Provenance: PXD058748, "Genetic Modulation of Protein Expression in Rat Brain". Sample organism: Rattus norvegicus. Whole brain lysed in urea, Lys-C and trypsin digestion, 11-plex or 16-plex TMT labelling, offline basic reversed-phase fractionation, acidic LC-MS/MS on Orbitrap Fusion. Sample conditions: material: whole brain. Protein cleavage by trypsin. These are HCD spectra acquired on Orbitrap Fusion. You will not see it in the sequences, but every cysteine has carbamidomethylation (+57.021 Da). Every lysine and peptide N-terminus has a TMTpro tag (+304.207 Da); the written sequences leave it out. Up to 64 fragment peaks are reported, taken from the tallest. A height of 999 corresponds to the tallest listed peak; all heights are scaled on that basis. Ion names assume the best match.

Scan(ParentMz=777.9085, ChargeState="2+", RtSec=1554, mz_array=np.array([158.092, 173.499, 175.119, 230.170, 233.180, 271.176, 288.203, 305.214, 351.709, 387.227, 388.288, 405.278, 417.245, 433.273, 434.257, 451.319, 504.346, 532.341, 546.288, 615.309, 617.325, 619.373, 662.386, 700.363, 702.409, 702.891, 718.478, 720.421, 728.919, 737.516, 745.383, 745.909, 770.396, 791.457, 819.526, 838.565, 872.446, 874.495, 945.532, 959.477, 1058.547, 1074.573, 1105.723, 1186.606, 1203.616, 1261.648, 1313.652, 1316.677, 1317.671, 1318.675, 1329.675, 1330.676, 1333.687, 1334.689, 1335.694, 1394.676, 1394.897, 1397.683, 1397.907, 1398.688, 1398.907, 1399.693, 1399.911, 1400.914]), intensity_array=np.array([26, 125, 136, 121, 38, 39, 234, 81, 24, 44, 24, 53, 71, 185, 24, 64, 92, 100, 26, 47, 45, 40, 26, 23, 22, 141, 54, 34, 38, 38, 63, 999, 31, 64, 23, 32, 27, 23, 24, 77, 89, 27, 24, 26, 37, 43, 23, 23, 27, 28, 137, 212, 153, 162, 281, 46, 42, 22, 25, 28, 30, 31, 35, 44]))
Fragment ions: 175.119 (y1) | 288.203 (y2) | 417.245 (y3) | 546.288 (y4) | 617.325 (y5) | 433.273 (b1) | 532.341 (b2) | 619.373 (b3) | 720.421 (b4) | 791.457 (b5) | 158.092 (y1-NH3) | 271.176 (y2-NH3) | 700.363 (y6-CH4SO) | 872.446 (y8-CH4SO) | 959.477 (y9-CH4SO) | 1058.547 (y10-CH4SO) | 702.409 (b4-H2O) | 874.495 (b6-CH4SO) | 945.532 (b7-CH4SO) | 1074.573 (b8-CH4SO) | 1203.616 (b9-CH4SO) | 405.278 (a1) | 504.346 (a2) | 745.909 (precursor-CH4SO++) | 305.214 (intact tag)
Suggested sequence: QVSTAM(+15.99)AEEIR (confidence 99%)
Elemental formula: C58[13C]7H112N16[15N]2O23S
Error: -1.3 ppm
Intensity explained: 52%
Observed mass: 1553.802 Da